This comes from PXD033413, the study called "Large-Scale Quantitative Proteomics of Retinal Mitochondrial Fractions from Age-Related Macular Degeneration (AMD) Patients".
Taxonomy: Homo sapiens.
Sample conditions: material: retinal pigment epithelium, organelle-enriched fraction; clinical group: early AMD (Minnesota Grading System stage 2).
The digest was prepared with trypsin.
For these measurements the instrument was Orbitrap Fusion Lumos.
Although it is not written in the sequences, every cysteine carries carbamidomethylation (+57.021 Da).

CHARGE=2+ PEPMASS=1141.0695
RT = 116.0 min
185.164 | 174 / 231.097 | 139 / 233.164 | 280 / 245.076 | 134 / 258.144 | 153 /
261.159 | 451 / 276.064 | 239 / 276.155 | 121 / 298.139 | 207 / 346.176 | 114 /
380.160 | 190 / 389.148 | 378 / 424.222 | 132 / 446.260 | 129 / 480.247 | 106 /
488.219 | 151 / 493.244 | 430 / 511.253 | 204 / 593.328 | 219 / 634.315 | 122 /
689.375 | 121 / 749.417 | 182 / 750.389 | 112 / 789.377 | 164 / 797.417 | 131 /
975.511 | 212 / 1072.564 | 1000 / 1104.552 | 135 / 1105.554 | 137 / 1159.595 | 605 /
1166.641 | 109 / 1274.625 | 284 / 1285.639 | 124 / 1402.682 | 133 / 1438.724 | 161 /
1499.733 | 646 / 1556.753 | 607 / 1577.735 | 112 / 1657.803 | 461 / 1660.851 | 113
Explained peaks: y2 at 276.155, y4 at 446.260, y5 at 593.328, y7 at 749.417, y9 at 975.511, y10 at 1072.564, y11 at 1159.595, y12 at 1274.625, y14 at 1402.682, y15 at 1499.733, y16 at 1556.753, y17 at 1657.803, b2 at 261.159, b3 at 424.222, b4 at 511.253, y2-18 at 258.144, b4-18 at 493.244, a2 at 233.164, internal-PPEGV at 480.247
Proposed peptides:
1. IFYSITGPGADSPPEGVFAVEK (confidence 99%)
Mods: none
Calculated mass: 2280.1314 Da
Precursor error: -3.1 ppm
Explained intensity: 66%
Cleavages seen: 15 of 21
Source protein: Cadherin-3 (CDH3, P22223)
Location: 141-162
Taxon: Homo sapiens